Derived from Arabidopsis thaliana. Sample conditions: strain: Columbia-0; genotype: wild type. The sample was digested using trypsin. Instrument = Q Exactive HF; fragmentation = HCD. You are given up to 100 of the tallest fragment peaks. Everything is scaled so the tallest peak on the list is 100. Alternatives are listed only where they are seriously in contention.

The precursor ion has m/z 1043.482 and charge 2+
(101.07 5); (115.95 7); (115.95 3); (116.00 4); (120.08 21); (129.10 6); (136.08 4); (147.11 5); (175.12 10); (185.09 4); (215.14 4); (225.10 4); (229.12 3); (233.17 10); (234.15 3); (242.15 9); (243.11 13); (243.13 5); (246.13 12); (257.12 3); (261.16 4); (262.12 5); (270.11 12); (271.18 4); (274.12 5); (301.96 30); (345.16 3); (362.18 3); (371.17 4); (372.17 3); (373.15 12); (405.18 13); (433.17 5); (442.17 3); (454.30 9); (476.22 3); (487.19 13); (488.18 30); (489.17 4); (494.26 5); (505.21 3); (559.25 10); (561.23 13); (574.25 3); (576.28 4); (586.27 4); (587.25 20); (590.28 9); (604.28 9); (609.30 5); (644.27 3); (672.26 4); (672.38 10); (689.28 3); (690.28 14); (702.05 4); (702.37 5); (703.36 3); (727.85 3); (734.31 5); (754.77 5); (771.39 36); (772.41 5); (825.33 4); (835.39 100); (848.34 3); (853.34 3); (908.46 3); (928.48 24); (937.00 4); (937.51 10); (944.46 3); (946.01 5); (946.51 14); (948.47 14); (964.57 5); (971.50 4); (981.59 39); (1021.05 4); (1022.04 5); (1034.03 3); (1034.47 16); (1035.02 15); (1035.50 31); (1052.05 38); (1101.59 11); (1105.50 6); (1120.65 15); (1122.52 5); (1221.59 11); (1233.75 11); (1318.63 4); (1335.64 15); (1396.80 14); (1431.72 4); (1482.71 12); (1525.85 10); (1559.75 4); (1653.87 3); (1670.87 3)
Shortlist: {"QNFDVFNWSIPEDM(ox)LSK": "confident"}
Modifications: oxidation on M14
Chemical formula: C94H136N22O30S
Backbone bonds with an ion: 12 of 16
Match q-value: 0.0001
Order not shown by the fragments: Q1-N2, F3-D4, P11-E12, M14-L15
Peak identities: 835.39 y7, 771.39 y7-CH4SO, 1035.50 y9, 488.18 b4-NH3, 120.08 imm(F), 587.25 b5-NH3, 1034.47 parent-H2O^2, 1335.64 y11, 948.47 y8, 243.11 b2, 487.19 b4-H2O, 373.15 b3-NH3, 1482.71 y12, 1221.59 y10, 604.28 b5, 129.10 y1-H2O, 494.26 y4, 147.11 y1, 734.31 b6-NH3, 609.30 y5, 101.07 a1, 971.50 y9-CH4SO, 225.10 b2-H2O, 586.27 b5-H2O, 576.28 a5, 689.28 int PEDM(ox)LS, 505.21 b4, 234.15 y2, 848.34 b7-NH3, 362.18 a3, 372.17 b3-H2O